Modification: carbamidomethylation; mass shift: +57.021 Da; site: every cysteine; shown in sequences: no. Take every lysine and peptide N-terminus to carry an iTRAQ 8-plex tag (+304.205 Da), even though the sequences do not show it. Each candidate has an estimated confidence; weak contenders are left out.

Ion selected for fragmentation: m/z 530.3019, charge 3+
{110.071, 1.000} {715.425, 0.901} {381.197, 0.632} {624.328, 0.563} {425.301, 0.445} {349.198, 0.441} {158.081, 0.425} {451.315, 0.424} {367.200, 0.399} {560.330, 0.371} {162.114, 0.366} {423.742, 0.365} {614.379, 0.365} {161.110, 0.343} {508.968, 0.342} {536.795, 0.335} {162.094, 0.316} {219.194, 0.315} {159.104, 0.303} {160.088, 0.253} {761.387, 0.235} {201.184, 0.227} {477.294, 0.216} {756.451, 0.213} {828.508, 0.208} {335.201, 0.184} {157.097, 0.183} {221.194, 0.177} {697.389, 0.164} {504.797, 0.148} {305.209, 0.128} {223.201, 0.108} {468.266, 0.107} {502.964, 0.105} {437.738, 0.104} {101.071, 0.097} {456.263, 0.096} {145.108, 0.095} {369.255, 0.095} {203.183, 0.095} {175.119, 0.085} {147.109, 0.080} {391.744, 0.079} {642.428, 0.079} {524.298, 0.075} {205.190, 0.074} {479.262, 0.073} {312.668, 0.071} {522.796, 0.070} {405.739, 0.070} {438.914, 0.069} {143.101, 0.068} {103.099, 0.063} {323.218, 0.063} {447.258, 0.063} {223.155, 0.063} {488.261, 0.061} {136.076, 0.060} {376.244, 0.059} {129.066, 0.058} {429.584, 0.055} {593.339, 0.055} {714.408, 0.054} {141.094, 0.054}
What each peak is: 451.32 y1, 614.38 y2, 715.43 y3, 828.51 y4, 477.29 b2, 624.33 b3, 761.39 b4, 381.20 b4²⁺, 437.74 b5²⁺, 488.26 b6²⁺, 560.33 b3-CH4SO, 697.39 b4-CH4SO, 479.26 b6-H2O²⁺, 508.97 precursor-CH4SO³⁺, 524.30 precursor-H2O³⁺, 110.07 imm. H, 136.08 imm. Y, 305.21 whole tag
Leading candidate: TAM[+15.9949]HITYK
Confidence: very high
Lower-ranked matches: none close
Calculated mass: 1587.8904 Da; Backbone bonds with an ion: 6 of 7; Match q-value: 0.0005; Source protein: Uncharacterized protein (PHATRDRAFT_49710, B7GBM7); Residues: 1104-1111; Protein's organism: Phaeodactylum tricornutum; Precursor neutral mass: 1587.884 Da; Order not shown by the fragments: T1-A2

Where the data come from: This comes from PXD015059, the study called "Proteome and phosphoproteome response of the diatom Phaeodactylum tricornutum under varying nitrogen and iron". Species of origin: Phaeodactylum tricornutum. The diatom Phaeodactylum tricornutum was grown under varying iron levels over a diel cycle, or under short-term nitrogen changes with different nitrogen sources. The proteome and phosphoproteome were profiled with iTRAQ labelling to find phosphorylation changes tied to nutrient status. Sample details: material: cells. Digestion: trypsin. Spectra were acquired on LTQ Orbitrap Velos.